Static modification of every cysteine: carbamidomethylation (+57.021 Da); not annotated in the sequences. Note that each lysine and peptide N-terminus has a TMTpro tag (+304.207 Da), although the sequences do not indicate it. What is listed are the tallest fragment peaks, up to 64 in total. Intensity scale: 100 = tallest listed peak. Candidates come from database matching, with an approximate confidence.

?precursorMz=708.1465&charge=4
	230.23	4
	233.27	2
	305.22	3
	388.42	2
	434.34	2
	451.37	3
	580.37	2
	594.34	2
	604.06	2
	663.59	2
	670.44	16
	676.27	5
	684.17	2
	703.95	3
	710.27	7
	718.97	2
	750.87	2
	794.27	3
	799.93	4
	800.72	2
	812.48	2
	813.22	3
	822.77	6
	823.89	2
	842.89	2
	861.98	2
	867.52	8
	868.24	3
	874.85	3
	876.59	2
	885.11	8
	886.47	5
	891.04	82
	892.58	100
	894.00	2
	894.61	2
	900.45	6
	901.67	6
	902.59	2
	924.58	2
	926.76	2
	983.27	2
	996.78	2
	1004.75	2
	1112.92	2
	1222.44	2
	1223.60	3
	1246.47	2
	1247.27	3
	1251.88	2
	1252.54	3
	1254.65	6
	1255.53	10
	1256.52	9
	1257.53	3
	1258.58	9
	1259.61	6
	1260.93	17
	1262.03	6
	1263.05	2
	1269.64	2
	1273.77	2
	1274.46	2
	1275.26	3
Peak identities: 451.37 is y1, 580.37 is y2
Sequence: ELEEKEQERLDIEEK, good, 90%
Modifications: only the fixed ones
Elemental formula: C104[13C]21H208N24[15N]6O42
Theoretical neutral mass: 2828.5589 Da
Explained intensity: 1%
Bond coverage: 2 of 14
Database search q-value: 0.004
Source protein: Kinesin-like protein KIF3A (Kif3a, P28741)
Location: 519-533
Neutral mass: 2828.557 Da
Order not fixed by the main ion series: E1-E13

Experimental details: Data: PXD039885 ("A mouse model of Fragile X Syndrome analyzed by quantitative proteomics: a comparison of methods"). Source organism: Mus musculus. Conditions of this sample: material: cerebellum; tmt mix: wild type and Fmr1 knockout. Proteolytic enzyme: trypsin. MS/MS on Orbitrap Eclipse, fragmentation by HCD. The fragment scans are low resolution (about ±0.5 m/z).